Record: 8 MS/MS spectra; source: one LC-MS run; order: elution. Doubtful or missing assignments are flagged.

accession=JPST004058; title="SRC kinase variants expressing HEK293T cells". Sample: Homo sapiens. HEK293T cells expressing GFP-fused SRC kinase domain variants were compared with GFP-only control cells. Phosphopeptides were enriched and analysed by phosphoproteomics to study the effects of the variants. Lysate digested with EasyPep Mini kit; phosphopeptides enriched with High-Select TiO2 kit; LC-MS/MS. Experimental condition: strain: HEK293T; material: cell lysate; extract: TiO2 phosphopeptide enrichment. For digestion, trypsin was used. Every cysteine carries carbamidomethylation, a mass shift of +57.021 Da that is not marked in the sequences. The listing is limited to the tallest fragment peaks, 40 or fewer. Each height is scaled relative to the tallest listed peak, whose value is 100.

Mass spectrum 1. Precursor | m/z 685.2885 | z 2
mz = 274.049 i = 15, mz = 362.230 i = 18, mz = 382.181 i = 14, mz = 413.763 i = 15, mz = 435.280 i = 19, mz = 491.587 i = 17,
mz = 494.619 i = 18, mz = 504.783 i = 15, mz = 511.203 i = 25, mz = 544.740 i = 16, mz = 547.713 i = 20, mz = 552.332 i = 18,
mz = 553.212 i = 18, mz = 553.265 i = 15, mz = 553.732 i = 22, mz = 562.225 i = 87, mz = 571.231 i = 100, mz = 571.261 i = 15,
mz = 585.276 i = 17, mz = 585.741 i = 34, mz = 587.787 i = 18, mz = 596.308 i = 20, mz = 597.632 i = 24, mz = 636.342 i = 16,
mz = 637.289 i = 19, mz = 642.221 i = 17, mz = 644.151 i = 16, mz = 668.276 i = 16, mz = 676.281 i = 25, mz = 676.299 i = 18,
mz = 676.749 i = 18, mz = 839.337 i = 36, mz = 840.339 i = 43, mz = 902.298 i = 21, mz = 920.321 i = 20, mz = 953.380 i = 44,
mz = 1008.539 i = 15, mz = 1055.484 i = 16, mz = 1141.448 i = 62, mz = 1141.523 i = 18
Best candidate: DISTNY(ph)YASQK
P(correct): 50%
Lower-ranked matches: DISTNYY(ph)ASQK (confidence 40%)
Too few site-determining ions to place the modification firmly.
Organism: Homo sapiens | Neutral mass: 1368.562 Da
What each peak is (first sequence):
596.308: y5
839.337: y6
953.380: y7
1141.448: y9
571.231: y9^2+
562.225: y9-18^2+
920.321: b7-17
676.281: precursor-18^2+

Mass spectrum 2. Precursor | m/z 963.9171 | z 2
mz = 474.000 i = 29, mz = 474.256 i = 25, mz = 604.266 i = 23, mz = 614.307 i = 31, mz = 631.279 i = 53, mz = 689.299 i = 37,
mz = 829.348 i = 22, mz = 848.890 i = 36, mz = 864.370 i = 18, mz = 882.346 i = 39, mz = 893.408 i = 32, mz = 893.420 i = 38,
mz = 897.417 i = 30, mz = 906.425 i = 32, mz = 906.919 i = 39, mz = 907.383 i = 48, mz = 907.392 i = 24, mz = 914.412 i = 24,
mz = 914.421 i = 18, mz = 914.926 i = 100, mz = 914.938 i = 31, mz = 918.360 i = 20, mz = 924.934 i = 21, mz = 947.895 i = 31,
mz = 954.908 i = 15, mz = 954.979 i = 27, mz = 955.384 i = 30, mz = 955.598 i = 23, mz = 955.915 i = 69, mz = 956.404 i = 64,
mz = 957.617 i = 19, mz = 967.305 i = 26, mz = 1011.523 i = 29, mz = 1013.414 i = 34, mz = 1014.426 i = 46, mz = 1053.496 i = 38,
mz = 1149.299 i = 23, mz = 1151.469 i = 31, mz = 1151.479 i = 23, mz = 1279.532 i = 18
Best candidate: NSNFSVQHPSSTS(ph)PTEK
P(correct): 50%
Lower-ranked matches: NSNFSVQHPS(ph)STSPTEK (confidence 20%); NSNFSVQHPSS(ph)TSPTEK (confidence 15%); NSNFSVQHPSST(ph)SPTEK (confidence 5%)
Too few site-determining ions to place the modification firmly.
Organism: Homo sapiens | Neutral mass: 1925.820 Da
What each peak is (first sequence):
474.256: y4
829.348: y7
1013.414: y9
689.299: y12^2+
914.412: b8
631.279: b6-18
882.346: b16-17^2+
914.926: precursor-98^2+
954.908: precursor-18^2+
955.384: precursor-17^2+

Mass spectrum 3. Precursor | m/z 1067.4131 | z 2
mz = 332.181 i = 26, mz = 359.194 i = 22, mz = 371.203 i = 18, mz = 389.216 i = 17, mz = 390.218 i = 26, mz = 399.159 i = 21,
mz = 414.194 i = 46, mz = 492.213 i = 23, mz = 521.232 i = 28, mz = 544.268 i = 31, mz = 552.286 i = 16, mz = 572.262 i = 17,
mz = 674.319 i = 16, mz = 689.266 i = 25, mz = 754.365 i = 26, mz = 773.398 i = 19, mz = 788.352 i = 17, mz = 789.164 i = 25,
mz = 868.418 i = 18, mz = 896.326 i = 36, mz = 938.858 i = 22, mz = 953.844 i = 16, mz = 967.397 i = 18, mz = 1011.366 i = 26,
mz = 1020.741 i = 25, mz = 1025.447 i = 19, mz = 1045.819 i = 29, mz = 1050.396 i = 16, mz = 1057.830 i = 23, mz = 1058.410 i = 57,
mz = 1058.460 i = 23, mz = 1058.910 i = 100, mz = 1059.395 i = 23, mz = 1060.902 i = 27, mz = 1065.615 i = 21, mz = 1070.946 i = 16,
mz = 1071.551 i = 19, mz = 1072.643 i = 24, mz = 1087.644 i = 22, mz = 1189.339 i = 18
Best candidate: IGGDAGTSLNS(ph)NDYGY(ph)GGQK
P(correct): 35%
Lower-ranked matches: IGGDAGTS(ph)LNSNDYGY(ph)GGQK (confidence 20%); IGGDAGTSLNS(ph)NDY(ph)GYGGQK (confidence 10%); IGGDAGTSLNSNDY(ph)GY(ph)GGQK (confidence 10%); another sequence or form (confidence 25%)
Too few site-determining ions to place the modification firmly.
Neutral mass: 2132.812 Da
What each peak is (first sequence):
389.216: y4
689.266: y6
896.326: y16^2+
953.844: y17^2+
414.194: b5
572.262: b7
371.203: y4-18
754.365: b9-18
868.418: b10-18
544.268: a7
1058.410: precursor-18^2+
1058.910: precursor-17^2+

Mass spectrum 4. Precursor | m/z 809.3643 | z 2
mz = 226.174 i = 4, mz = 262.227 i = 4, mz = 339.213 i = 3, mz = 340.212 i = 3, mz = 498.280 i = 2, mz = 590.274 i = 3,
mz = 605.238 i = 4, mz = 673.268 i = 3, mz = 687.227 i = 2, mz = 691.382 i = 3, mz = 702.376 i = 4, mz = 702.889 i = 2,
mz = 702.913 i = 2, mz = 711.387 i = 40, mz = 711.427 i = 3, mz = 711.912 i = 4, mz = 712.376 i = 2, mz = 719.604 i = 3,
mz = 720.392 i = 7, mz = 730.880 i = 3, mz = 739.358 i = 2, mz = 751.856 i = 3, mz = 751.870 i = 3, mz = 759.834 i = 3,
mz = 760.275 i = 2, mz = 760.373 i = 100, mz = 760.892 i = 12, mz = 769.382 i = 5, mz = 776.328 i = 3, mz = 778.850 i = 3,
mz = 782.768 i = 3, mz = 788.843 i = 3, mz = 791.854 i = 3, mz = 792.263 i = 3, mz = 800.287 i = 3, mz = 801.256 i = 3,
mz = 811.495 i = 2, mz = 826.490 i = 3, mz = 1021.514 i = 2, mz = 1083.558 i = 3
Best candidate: RLS(ph)S(ph)TSLASGHSVR
P(correct): 30%
Lower-ranked matches: RLS(ph)STS(ph)LASGHSVR (confidence 10%); RLS(ph)ST(ph)SLASGHSVR (confidence 10%); another sequence or form (confidence 50%)
Too few site-determining ions to place the modification firmly.
Neutral mass: 1616.714 Da
What each peak is (first sequence):
498.280: y4
792.263: b6
1083.558: y11-98
339.213: b3-98
687.227: b5-18
760.373: precursor-98^2+

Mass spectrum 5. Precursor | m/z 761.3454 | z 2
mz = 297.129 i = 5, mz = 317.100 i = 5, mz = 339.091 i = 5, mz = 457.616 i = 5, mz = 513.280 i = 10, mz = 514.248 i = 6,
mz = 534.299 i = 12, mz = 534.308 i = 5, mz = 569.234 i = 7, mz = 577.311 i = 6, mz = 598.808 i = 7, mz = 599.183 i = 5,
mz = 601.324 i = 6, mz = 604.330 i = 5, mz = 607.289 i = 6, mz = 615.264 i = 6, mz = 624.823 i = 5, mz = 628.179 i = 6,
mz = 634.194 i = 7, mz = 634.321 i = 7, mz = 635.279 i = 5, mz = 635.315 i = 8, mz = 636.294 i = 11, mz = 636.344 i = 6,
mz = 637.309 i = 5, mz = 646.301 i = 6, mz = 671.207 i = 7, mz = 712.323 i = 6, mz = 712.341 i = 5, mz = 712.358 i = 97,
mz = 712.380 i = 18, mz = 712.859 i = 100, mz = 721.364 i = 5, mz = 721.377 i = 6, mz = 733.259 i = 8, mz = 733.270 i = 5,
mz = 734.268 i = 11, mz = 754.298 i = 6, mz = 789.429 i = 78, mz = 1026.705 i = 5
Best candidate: S(ph)ASNGHVPGTPVYR
P(correct): 60%
Lower-ranked matches: SAS(ph)NGHVPGTPVYR (confidence 30%)
Too few site-determining ions to place the modification firmly.
Organism: Homo sapiens | Neutral mass: 1520.676 Da
What each peak is (first sequence):
534.299: y4
789.429: y7
513.280: y9^2+
598.808: y11^2+
634.194: b6
733.270: b7
635.279: b7-98
712.358: precursor-98^2+
712.859: precursor-98^2+ M+1

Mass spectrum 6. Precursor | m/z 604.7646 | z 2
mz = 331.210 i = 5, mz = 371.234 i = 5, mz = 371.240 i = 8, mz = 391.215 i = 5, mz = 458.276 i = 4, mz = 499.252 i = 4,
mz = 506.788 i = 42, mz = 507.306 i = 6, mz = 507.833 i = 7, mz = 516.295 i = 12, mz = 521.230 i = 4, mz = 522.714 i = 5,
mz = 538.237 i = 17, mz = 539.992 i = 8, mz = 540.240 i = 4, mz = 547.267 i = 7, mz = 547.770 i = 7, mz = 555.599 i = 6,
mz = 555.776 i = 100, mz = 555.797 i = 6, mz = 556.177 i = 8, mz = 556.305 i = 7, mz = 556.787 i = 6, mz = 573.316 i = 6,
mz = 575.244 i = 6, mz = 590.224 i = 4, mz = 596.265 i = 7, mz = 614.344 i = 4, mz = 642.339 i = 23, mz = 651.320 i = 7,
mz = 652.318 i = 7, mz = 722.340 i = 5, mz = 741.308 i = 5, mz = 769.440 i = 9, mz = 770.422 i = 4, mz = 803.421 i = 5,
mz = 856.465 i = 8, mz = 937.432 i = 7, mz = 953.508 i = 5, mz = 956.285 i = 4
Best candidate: RSFS(ph)IS(ph)PVR
P(correct): 55%
Lower-ranked matches: RS(ph)FSIS(ph)PVR (confidence 45%)
Too few site-determining ions to place the modification firmly.
Organism: Homo sapiens | Neutral mass: 1207.515 Da
What each peak is (first sequence):
371.240: y3
538.237: y4
651.320: y5
391.215: b3
573.316: b5-98
555.776: precursor-98^2+

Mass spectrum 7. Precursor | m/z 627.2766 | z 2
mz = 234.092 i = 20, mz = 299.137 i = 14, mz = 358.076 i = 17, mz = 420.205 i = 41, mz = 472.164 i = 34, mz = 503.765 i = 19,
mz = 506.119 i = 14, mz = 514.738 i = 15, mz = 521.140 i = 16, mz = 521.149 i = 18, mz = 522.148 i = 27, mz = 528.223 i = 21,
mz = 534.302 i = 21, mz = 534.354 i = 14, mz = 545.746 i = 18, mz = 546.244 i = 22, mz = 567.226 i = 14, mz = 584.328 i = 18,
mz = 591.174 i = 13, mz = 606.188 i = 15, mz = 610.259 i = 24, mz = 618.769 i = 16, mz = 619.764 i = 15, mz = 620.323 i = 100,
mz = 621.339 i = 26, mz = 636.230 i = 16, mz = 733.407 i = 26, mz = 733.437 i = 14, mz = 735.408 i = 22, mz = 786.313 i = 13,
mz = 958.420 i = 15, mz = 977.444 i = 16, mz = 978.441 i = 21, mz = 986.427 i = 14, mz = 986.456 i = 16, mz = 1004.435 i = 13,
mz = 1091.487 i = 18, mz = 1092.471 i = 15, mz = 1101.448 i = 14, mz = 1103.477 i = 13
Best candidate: Y(ph)NYLSLDSAK
P(correct): 60%
Lower-ranked matches: YNY(ph)LSLDSAK (confidence 30%)
Too few site-determining ions to place the modification firmly.
Organism: Homo sapiens | Neutral mass: 1252.539 Da
What each peak is (first sequence):
420.205: y4
620.323: y6
733.407: y7
358.076: b2
521.140: b3
618.769: precursor-17^2+

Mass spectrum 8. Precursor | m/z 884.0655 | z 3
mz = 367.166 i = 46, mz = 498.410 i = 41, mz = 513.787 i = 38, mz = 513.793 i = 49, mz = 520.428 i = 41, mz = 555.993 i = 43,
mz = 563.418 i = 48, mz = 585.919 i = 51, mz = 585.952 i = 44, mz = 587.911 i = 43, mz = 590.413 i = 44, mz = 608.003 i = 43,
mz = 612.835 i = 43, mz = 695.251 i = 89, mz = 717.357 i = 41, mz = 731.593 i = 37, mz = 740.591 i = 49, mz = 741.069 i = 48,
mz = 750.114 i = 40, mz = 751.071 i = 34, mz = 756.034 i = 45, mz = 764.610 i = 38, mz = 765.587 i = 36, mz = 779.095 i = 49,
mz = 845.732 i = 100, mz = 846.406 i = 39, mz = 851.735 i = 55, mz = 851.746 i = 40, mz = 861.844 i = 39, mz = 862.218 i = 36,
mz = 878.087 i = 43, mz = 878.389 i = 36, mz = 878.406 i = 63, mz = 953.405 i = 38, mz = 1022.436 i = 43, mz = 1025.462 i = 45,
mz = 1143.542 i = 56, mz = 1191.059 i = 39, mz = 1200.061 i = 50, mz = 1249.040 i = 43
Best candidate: GPPDFSS(ph)DEEREPTPVLGSGAAAAGR
P(correct): 40%
Lower-ranked matches: GPPDFSSDEEREPT(ph)PVLGSGAAAAGR (confidence 10%); GPPDFS(ph)SDEEREPTPVLGSGAAAAGR (confidence 10%); another sequence or form (confidence 40%)
Too few site-determining ions to place the modification firmly.
Neutral mass: 2649.175 Da
What each peak is (first sequence):
717.357: y9
513.787: y12^2+
612.835: y14^2+
1025.462: y20^2+
367.166: b4
878.389: precursor-17^3+